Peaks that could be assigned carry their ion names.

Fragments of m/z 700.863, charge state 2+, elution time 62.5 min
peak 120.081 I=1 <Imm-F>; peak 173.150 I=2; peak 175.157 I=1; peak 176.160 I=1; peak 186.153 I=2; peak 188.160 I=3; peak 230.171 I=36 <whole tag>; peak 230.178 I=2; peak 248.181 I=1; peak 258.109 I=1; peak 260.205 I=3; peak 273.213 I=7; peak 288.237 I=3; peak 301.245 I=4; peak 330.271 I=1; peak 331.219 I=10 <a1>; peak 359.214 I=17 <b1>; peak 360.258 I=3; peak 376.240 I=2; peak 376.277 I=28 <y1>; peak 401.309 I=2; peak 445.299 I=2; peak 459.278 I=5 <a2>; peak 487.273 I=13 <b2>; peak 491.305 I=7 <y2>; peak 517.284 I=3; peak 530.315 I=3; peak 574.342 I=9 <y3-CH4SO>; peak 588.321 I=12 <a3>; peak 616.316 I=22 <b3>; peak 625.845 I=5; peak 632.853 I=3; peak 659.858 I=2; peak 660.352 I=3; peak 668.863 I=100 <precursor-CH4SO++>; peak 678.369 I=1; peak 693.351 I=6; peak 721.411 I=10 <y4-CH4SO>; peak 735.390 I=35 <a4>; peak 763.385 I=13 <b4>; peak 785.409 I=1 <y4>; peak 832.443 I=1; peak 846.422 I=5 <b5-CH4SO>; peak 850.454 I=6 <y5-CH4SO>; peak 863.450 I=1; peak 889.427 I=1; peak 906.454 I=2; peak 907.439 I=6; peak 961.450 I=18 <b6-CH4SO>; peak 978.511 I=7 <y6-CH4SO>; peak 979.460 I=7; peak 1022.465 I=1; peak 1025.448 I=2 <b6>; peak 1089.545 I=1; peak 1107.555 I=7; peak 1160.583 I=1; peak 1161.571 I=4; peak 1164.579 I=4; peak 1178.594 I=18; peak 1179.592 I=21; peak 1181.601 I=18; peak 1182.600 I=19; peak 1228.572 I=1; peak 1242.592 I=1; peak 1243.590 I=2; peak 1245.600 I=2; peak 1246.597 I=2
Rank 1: (+229.16)-EQEFM(+15.99)DK(+229.16)
Confidence: high, 99%
PTMs: a TMT 6/10/11-plex tag on the N-terminus, oxidation on M5 and a TMT 6/10/11-plex tag on K7
Calculated mass: 1399.7059 Da
Explained intensity: 65%
Cleavages seen: 6 of 6
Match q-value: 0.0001
Species: Desulfitobacterium hafniense
Neutral mass: 1399.711 Da

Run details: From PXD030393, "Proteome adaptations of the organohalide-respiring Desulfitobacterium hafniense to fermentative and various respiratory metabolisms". The sample was sourced from Desulfitobacterium hafniense DCB-2. The sample: strain: DCB-2; material: cells; extract: OFF-Gel peptide fraction; fraction: 01. Enzyme: trypsin. Fragmentation: HCD; instrument: Orbitrap Fusion Lumos.